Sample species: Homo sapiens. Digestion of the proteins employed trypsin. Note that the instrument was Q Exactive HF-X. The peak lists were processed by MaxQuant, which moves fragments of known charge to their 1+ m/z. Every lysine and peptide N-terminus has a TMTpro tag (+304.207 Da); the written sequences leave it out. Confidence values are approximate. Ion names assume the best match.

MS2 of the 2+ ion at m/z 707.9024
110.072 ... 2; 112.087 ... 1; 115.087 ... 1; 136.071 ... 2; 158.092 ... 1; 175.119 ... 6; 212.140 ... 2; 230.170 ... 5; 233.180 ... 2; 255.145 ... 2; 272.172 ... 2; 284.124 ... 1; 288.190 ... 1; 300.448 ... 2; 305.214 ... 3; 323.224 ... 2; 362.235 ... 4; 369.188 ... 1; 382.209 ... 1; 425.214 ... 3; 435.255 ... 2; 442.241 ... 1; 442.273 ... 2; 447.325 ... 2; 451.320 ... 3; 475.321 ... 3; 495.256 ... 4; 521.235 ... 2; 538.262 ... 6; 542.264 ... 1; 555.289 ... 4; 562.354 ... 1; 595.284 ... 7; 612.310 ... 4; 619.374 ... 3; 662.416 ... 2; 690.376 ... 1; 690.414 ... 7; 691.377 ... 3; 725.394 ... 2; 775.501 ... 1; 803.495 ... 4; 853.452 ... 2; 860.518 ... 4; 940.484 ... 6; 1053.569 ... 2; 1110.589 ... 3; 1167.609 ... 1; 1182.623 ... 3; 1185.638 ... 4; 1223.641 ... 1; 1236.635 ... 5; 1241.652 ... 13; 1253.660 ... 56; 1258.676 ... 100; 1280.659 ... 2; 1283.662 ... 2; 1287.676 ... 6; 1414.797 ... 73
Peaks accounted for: 175.119 y1 | 272.172 y2 | 442.241 y4 | 555.289 y5 | 612.310 y6 | 725.394 y7 | 853.452 y9 | 940.484 y10 | 1053.569 y11 | 362.235 b1 | 475.321 b2 | 562.354 b3 | 619.374 b4 | 690.414 b5 | 803.495 b6 | 860.518 b7 | 158.092 y1-NH3 | 255.145 y2-NH3 | 425.214 y4-NH3 | 538.262 y5-NH3 | 595.284 y6-NH3 | 447.325 a2 | 662.416 a5 | 775.501 a6 | 1414.797 precursor | 112.087 imm R-NH3 | 305.214 intact tag
Candidate peptides: {"GISGAIGP[+15.9949]P[+15.9949]GPR": 0.75}
Neutral mass: 1413.790 Da